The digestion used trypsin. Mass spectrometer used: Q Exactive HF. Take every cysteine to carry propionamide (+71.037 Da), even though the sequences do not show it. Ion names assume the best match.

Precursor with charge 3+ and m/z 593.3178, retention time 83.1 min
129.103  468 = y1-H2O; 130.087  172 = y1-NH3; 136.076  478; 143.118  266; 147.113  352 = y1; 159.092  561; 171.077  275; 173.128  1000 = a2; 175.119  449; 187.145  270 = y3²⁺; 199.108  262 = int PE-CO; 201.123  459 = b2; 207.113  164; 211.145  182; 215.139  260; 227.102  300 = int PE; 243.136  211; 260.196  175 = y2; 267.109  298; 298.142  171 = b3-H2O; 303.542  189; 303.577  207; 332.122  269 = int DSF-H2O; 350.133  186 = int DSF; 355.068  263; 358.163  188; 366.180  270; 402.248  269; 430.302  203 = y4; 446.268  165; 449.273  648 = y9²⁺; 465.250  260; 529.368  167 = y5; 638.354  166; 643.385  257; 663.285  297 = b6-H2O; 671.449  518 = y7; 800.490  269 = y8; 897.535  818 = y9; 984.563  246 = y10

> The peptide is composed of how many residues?
Peptide length = 17 residues.

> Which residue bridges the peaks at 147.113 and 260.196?
The residue mass of leucine or isoleucine (L/I) is 113.084, which matches the gap of 113.083.

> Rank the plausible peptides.
SLDSFMLSPEAAVGLLK
Confidence in the match: very high, 99%

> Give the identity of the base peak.
The ion at m/z 173.128 is a2, corresponding to the first 2 residues (SL), charge 1+, minus CO.

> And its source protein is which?
Transportin-3 (TNPO3, A5D7C4), residues 547 to 563.

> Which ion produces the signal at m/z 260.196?
At m/z 260.196 the ion is y2, which denotes the last 2 residues (LK), charge 1+.

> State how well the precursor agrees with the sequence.
Theoretical m/z = 593.3183, thus error = -0.9 ppm.